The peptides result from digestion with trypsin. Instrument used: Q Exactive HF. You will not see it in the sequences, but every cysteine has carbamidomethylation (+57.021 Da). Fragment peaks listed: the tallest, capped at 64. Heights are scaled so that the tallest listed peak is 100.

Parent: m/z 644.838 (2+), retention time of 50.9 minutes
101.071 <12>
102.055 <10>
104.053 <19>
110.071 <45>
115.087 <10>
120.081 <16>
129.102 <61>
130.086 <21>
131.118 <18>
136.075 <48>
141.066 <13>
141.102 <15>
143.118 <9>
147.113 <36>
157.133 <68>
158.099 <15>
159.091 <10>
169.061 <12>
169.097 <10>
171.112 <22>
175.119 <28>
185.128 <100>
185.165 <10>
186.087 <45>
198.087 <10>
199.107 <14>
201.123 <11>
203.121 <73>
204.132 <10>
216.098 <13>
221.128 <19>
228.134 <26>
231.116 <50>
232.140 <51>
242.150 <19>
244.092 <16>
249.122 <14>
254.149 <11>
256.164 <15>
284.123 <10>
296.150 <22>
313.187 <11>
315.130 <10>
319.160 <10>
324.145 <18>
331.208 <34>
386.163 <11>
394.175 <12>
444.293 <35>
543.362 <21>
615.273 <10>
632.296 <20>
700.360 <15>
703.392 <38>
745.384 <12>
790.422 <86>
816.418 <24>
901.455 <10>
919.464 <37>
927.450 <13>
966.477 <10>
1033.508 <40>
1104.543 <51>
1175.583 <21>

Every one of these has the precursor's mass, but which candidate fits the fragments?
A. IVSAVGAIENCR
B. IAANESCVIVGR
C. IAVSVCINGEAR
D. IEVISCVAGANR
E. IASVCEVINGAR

Choice B, IAANESCVIVGR.

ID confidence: 99%
Peak assignments: y1 = 175.119, y2 = 232.140, y3 = 331.208, y4 = 444.293, y5 = 543.362, y6 = 703.392, y7 = 790.422, y8 = 919.464, y9 = 1033.508, y10 = 1104.543, y11 = 1175.583, b2 = 185.128, b3 = 256.164, y8-18 = 901.455, a2 = 157.133, internal AN = 186.087, internal NE-28 = 216.098, internal NE = 244.092, internal ANE = 315.130, immonium E = 102.055